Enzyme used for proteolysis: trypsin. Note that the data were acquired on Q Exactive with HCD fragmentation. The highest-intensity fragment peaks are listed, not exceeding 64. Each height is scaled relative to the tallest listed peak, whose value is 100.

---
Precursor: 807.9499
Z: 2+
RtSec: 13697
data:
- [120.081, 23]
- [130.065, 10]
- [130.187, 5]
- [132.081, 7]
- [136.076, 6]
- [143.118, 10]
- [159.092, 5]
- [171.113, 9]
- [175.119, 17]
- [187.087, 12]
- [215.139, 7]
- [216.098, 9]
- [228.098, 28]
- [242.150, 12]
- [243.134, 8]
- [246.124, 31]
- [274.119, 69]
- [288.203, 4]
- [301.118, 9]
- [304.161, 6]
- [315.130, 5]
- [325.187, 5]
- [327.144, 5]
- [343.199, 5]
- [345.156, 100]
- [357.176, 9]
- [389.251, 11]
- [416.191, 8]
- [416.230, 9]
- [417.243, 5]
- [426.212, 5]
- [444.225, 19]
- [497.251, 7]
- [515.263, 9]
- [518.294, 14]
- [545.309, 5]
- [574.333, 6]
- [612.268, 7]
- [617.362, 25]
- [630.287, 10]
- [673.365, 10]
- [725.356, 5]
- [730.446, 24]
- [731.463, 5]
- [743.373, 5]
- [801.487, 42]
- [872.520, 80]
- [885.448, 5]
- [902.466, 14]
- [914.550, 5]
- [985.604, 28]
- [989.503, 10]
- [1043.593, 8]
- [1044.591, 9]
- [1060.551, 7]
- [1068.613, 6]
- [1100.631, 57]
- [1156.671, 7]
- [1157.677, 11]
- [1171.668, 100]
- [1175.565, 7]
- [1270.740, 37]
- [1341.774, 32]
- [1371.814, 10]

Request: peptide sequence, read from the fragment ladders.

Converting the precursor at m/z 807.9499 (2+) to neutral mass gives 1613.885 Da.

y series read C-terminus first; origin at water plus a proton (19.018):
y1 175.119: +156.101 = R
y2 288.203: +113.084 = L/I
y3 389.251: +101.048 = T
y4 518.294: +129.043 = E
y5 617.362: +99.068 = V
y6 730.446: +113.084 = L/I
y7 801.487: +71.041 = A
y8 872.520: +71.033 = A
y9 985.604: +113.084 = L/I
y10 1100.631: +115.027 = D
y11 1171.668: +71.037 = A
y12 1270.740: +99.072 = V
y13 1341.774: +71.034 = A
Whole peptide (MH+) minus the last y ion: 273.12 = perhaps C(+57.02) + L/I, or S + W (order unknown)

Stepping through the b ions from the N-terminus, beginning from a proton (1.007):
b2 274.119: +273.112 = perhaps C(+57.02) + L/I, or S + W (order unknown)
b3 345.156: +71.037 = A
b4 444.225: +99.069 = V
b5 515.263: +71.038 = A
b6 630.287: +115.024 = D
b7 743.373: +113.086 = L/I
b9 885.448: +142.075 = maybe A + A

Sequence with mass gaps: <273.112>AVADLAALVETLR. I and L are not distinguished.

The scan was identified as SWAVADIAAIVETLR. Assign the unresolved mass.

273.112 Da is SW, whose residues add up to 273.111.
The peptide's calculated mass is 1613.878 Da.

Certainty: 99%
Labelled peaks:
| m/z | ion |
|---|---|
| 143.12 | internal AV-28 |
| 159.09 | imm(W) |
| 171.11 | internal AV |
| 175.12 | y(1) |
| 215.14 | internal TL |
| 242.15 | internal AVA |
| 246.12 | a(2) |
| 274.12 | b(2) |
| 288.20 | y(2) |
| 327.14 | b(3)-18 |
| 345.16 | b(3) |
| 357.18 | internal AVAD |
| 389.25 | y(3) |
| 416.23 | a(4) |
| 426.21 | b(4)-18 |
| 444.23 | b(4) |
| 497.25 | b(5)-18 |
| 515.26 | b(5) |
| 518.29 | y(4) |
| 617.36 | y(5) |
| 630.29 | b(6) |
| 725.36 | b(7)-18 |
| 730.45 | y(6) |
| 743.37 | b(7) |
| 801.49 | y(7) |
| 872.52 | y(8) |
| 885.45 | b(9) |
| 985.60 | y(9) |
| 1100.63 | y(10) |
| 1171.67 | y(11) |
| 1270.74 | y(12) |
| 1341.77 | y(13) |